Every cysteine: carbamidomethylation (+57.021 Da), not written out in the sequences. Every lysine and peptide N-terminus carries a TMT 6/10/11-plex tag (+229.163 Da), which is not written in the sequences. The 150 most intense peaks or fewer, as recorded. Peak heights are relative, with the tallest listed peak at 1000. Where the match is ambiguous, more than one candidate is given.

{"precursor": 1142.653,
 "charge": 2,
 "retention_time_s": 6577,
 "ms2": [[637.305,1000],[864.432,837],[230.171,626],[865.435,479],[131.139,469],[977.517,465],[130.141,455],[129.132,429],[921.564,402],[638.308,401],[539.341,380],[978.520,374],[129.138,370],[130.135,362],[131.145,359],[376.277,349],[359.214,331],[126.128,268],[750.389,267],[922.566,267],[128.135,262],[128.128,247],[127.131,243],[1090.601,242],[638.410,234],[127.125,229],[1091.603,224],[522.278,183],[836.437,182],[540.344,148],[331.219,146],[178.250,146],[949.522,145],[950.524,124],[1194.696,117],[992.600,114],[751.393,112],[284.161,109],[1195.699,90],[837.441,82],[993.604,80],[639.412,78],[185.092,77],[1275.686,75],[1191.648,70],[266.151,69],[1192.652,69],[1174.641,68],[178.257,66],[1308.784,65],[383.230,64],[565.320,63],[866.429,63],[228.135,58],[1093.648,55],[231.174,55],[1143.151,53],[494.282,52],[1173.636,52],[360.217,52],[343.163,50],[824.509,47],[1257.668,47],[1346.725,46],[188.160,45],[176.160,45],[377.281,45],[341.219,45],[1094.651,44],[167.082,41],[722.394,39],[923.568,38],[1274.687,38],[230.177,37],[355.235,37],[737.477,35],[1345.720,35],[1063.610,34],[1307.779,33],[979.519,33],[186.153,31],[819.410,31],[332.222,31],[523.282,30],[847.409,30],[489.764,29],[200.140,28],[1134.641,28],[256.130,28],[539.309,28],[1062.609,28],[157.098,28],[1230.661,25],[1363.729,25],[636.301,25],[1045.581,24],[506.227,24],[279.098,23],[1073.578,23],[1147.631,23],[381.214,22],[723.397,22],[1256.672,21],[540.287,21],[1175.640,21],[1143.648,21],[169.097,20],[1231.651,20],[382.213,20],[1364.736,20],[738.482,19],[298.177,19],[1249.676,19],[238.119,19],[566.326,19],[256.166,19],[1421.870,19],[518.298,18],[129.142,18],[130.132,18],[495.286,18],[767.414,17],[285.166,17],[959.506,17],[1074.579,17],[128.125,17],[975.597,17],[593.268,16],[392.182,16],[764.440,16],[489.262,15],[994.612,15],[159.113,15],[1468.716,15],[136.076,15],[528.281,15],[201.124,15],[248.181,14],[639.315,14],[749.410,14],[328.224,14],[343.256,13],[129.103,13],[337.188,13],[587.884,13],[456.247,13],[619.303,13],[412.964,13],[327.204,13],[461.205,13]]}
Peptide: EYDLNLITTAPSVVYK (high, 99%)
Formula: C100[13C]8H172N20[15N]2O31 | Monoisotopic mass: 2283.2768 Da | Explained intensity: 90% | Bonds covered: 15 of 15 | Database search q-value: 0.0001 | From protein: Elongation factor 4 (lepA, B8FUP2) | Position in protein: 362-377 | Order not shown by the fragments: none
Peak assignments:
376.277: y1+ +K
539.341: y2+ +Y
638.410: y3+ +V
737.477: y4+ +V
824.509: y5+ +S
921.564: y6+ +P
992.600: y7+ +A
1093.648: y8+ +T
1194.696: y9+ +T
1307.779: y10+ +I
359.214: b1+ +E
522.278: b2+ +Y
637.305: b3+ +D
750.389: b4+ +L
864.432: b5+ +N
977.517: b6+ +L
1090.601: b7+ +I
1191.648: b8+ +T
1363.729: b10+ +TA
847.409: b5-NH3+
959.506: b6-H2O+
1073.578: b7-NH3+
1173.636: b8-H2O+
1274.687: b9-H2O+
1345.720: b10-H2O+
331.219: a1+
494.282: a2+
722.394: a4+
836.437: a5+
949.522: a6+
1062.609: a7+
157.098: int. PS-CO
167.082: int. PS-H2O
169.097: int. AP
185.092: int. PS
200.140: int. LN-CO
228.135: int. LN
238.119: int. APS-H2O
256.130: int. APS
266.151: int. PSV-H2O
279.098: int. YD
284.161: int. PSV
328.224: int. LIT
341.219: int. LNL
343.163: int. DLN
383.230: int. PSVV
392.182: int. YDL
456.247: int. DLNL
506.227: int. YDLN
136.076: immonium Y
230.171: cleaved tag
126.128: reporter ion
127.125: reporter ion
127.131: reporter ion
128.125: reporter ion
128.128: reporter ion
128.135: reporter ion
129.132: reporter ion
129.138: reporter ion
129.142: reporter ion
130.132: reporter ion
130.135: reporter ion
130.141: reporter ion
131.139: reporter ion
131.145: reporter ion
231.174: cleaved tag M+1
285.166: int. PSV M+1
332.222: a1+ M+1
360.217: b1+ M+1
377.281: y1+ M+1
495.286: a2+ M+1
523.282: b2+ M+1
540.344: y2+ M+1
638.308: b3+ M+1
639.315: b3+ M+2
639.412: y3+ M+1
723.397: a4+ M+1
738.482: y4+ M+1
751.393: b4+ M+1
837.441: a5+ M+1
865.435: b5+ M+1
922.566: y6+ M+1
923.568: y6+ M+2
950.524: a6+ M+1
978.520: b6+ M+1
979.519: b6+ M+2
993.604: y7+ M+1
994.612: y7+ M+2
1063.610: a7+ M+1
1074.579: b7-NH3+ M+1
1091.603: b7+ M+1
1094.651: y8+ M+1
1174.641: b8-H2O+ M+1
1175.640: b8-H2O+ M+2
1192.652: b8+ M+1
1195.699: y9+ M+1
1346.725: b10-H2O+ M+1
1364.736: b10+ M+1

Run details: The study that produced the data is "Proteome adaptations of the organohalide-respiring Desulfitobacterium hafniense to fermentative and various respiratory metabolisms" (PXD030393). Material from Desulfitobacterium hafniense DCB-2 was analysed. Recorded for this sample: strain: DCB-2; material: cells; extract: OFF-Gel peptide fraction; fraction: 01. Protease for the digest: trypsin. Spectra were acquired by HCD fragmentation; the instrument was Orbitrap Fusion Lumos.